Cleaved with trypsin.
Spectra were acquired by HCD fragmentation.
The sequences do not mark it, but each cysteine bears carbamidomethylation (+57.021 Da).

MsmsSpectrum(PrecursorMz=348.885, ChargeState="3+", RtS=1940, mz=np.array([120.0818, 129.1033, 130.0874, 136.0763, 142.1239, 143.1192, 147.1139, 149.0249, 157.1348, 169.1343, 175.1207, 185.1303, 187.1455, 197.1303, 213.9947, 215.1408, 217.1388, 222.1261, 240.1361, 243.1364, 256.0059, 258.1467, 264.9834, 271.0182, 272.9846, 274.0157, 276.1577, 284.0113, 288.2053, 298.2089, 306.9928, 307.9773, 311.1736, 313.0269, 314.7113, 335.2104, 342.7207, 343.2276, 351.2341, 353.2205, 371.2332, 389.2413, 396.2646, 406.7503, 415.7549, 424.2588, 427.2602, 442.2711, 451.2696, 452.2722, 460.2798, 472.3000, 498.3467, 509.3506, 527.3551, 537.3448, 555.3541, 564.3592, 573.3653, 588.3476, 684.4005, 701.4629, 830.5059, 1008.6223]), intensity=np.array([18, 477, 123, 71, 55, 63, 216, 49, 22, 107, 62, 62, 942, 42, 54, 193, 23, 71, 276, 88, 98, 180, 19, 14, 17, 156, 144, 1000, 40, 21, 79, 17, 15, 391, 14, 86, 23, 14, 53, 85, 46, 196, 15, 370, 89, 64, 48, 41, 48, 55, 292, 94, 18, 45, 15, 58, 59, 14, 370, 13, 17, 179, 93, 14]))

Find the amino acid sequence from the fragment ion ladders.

The precursor's neutral mass is 1043.633 Da, given m/z 348.885 and charge 3+.

y-ion ladder, read starting at the C-terminus, from H2O plus a proton (19.018):
y1 147.1139: +128.0961 = K
y2 276.1577: +129.0438 = E
y3 389.2413: +113.0836 = L/I
y4 460.2798: +71.0385 = A
y5 573.3653: +113.0855 = L/I
y6 701.4629: +128.0976 = K
y7 830.5059: +129.0430 = E
Step from the last y ion to MH+: 214.13 = tentatively L/I + T, order unknown

These steps get as far as <gap 214.13>EKLALEK, leaving the gaps open. L is written for L/I.

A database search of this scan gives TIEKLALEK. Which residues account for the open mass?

TI weighs 214.132, for the gap of 214.13.
The whole peptide comes to 1043.623 Da, against 1043.633 measured.

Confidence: 99%
Ion assignments:
m/z 129.1033: y1-H2O
m/z 130.0874: y1-NH3
m/z 147.1139: y1
m/z 157.1348: internal-LA-CO
m/z 185.1303: internal-LA
m/z 187.1455: a2
m/z 197.1303: b2-H2O
m/z 215.1408: b2
m/z 243.1364: internal-IE
m/z 258.1467: y2-H2O
m/z 276.1577: y2
m/z 342.7207: y6-NH3²⁺
m/z 351.2341: y6²⁺
m/z 371.2332: y3-H2O
m/z 389.2413: y3
m/z 406.7503: y7-H2O²⁺
m/z 415.7549: y7²⁺
m/z 427.2602: internal-LALE
m/z 442.2711: y4-H2O
m/z 460.2798: y4
m/z 472.3000: y8²⁺
m/z 555.3541: y5-H2O
m/z 573.3653: y5
m/z 701.4629: y6
m/z 830.5059: y7